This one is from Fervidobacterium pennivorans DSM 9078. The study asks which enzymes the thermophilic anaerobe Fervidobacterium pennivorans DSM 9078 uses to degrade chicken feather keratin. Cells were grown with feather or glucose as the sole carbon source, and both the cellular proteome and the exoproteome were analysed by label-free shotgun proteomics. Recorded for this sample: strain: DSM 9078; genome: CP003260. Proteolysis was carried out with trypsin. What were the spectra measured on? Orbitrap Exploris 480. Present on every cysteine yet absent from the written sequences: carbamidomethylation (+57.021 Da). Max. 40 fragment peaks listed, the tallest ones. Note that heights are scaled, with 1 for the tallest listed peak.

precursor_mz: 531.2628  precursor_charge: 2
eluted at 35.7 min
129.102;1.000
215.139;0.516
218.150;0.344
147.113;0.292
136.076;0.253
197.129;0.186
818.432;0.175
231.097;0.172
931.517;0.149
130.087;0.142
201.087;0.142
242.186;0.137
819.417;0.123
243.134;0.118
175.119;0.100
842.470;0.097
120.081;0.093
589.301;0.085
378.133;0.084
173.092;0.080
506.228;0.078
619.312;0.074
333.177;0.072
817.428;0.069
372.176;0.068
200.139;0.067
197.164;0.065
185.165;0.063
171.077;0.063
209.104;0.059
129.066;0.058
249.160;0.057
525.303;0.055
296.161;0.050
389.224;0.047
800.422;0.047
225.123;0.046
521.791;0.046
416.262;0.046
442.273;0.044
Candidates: {"EIAELKM[+15.9949]PD": "90%"}
Modified residues: oxidation on M7
Theoretical neutral mass: 1060.5111 Da
Precursor error: -0.0 ppm
Intensity explained: 22%
Backbone bonds with an ion: 5 of 8
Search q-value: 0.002
Protein: Large ribosomal subunit protein uL11 (rplK, H9UCM7)
Protein positions: 107-115
Precursor neutral mass: 1060.511 Da
Specificity: one end was not made by the enzyme
Order taken from the database: E1-I2, A3-E4, P8-D9
Ion assignments: 215.139 (a2) | 225.123 (b2-H2O) | 231.097 (y2) | 243.134 (b2) | 296.161 (b3-H2O) | 378.133 (y3) | 389.224 (internal LKM[+15.9949]) | 506.228 (y4) | 619.312 (y5)